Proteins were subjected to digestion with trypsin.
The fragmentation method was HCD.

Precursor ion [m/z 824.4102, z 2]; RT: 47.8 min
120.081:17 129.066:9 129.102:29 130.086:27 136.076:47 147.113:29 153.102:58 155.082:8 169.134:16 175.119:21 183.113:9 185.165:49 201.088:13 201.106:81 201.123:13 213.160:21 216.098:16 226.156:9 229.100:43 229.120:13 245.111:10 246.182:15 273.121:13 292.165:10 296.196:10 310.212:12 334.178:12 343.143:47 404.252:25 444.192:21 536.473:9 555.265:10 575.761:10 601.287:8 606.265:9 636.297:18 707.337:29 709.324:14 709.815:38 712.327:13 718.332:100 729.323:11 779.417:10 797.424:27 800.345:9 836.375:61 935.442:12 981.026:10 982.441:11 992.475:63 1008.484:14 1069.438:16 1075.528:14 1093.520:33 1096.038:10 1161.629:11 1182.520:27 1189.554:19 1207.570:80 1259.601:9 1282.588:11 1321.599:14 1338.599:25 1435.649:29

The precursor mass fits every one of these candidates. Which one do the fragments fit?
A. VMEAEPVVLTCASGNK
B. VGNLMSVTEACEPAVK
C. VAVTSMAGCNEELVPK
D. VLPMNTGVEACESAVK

Choice D (VLPMNTGVEACESAVK). Looking at matched b and y ions, we get 1 for A, 2 for B, 1 for C and 15 for D.

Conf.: 99%
Peak labels: 147.113: y1; 246.182: y2; 404.252: y4; 636.297: y6; 707.337: y7; 836.375: y8; 935.442: y9; 992.475: y10; 1093.520: y11; 1207.570: y12; 1338.599: y13; 1435.649: y14; 718.332: y14²⁺; 213.160: b2; 310.212: b3; 129.102: y1-H2O; 130.086: y1-NH3; 1075.528: y11-H2O; 1189.554: y12-H2O; 1321.599: y13-NH3; 709.324: y14-H2O²⁺; 709.815: y14-NH3²⁺; 185.165: a2; 201.088: int. EA; 201.106: int. PM-CO; 201.123: int. VE-CO; 216.098: int. NT; 229.100: int. PM; 229.120: int. VE; 273.121: int. NTG; 343.143: int. PMN; 444.192: int. PMNT